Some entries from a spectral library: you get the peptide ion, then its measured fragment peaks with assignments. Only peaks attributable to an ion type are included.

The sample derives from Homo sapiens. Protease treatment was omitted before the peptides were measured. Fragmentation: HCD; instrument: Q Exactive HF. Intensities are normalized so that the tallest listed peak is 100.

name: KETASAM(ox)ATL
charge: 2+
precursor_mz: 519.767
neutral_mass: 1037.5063
moz: [74.061,84.046,84.082,86.098,101.109,102.056,132.103,215.141,233.152,240.137,258.147,286.178,359.168,368.174,454.217,510.761,588.304,735.342,742.377,806.377]
rel_int: [19,5,100,29,4,5,21,6,18,6,5,4,5,15,5,6,17,9,4,7]
label: ["imm. T","imm. E-18","imm. K-17","imm. L/I","a1","imm. E","y1","y2-18","y2","b2-18","b2","y3-18","b7-18(2+)","b7(2+)","b9(2+)","precursor-18(2+)","b6","b7","b8-64","b8"]
Estimated probability: 99%

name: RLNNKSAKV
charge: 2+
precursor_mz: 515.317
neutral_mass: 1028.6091
moz: [84.082,229.157,246.183,348.204,392.728,448.263,456.776,498.283,506.309,626.378,713.412,756.453,784.449]
rel_int: [47,10,33,17,15,12,100,12,18,22,12,32,44]
label: ["imm. K-17","y2-17","y2","b6-18(2+)","b7(2+)","b8-17(2+)","b8(2+)","b4","precursor-18(2+)","b5","b6","a7","b7"]
Estimated probability: 99%

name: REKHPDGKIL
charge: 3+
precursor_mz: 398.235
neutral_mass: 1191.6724
moz: [84.046,84.082,86.098,102.056,110.073,132.103,186.125,213.089,267.153,270.111,276.158,286.153,301.154,303.180,321.697,382.199,410.709,414.249,465.754,474.758,511.292,522.295,523.315,531.300,533.300,545.334,551.309,642.385]
rel_int: [8,48,100,9,22,43,13,7,40,5,5,9,6,11,30,10,5,15,5,42,10,13,12,10,12,5,28,5]
label: ["imm. E-18","imm. K-17","imm. L/I","imm. E","imm. H","y1","int. GK","int. PD","b4-18(2+)","int. PDG","b4(2+)","b2","int. DGK","y8(3+)","y6(2+)","b6(2+)","b7(2+)","b3","b8-18(2+)","b8(2+)","int. PDGKI","b9-18(2+)","a4","b9(2+)","b4-18","y5","b4","y6"]
Estimated probability: 99%

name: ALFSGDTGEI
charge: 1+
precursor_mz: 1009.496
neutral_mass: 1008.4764
moz: [84.046,86.098,120.082,157.135,185.130,243.136,256.095,260.090,274.105,288.122,318.169,331.127,332.200,361.138,403.148,407.160,419.219,419.232,591.282,660.291,674.320,678.300,692.329,807.360,825.367,860.386,878.398]
rel_int: [11,34,100,23,60,22,9,16,21,39,10,8,43,40,17,85,10,11,17,16,14,14,18,12,11,10,14]
label: ["imm. E-18","imm. L/I","imm. F","a2","b2","y2-18","int. GDT-18","int. SGD","int. GDT","int. TGE","y3","int. GDTG","b3","int. SGDT","int. DTGE","int. FSGD","y4","b4","b6","y7-18","b7-18","y7","b7","y8-18","y8","b9-18","b9"]
Estimated probability: 99%

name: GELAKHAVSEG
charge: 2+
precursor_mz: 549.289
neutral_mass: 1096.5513
moz: [84.046,84.082,86.098,101.109,102.056,110.073,159.078,187.073,205.084,274.105,292.116,300.158,354.199,371.196,403.733,436.270,447.250,456.254,511.770,540.277,618.341,707.386,727.379,798.419,806.459,911.499]
rel_int: [11,100,27,5,10,12,21,53,7,7,15,11,8,4,5,5,4,11,8,7,8,10,5,4,16,4]
label: ["imm. E-18","imm. K-17","imm. L/I","imm. K","imm. E","imm. H","a2","b2","y2","y3-18","y3","b3","b7(2+)","b4","b8(2+)","int. KHAV","b9(2+)","y9(2+)","b10(2+)","precursor-18(2+)","b6-18","b7","y7","y8","b8","y9"]
Estimated probability: 99%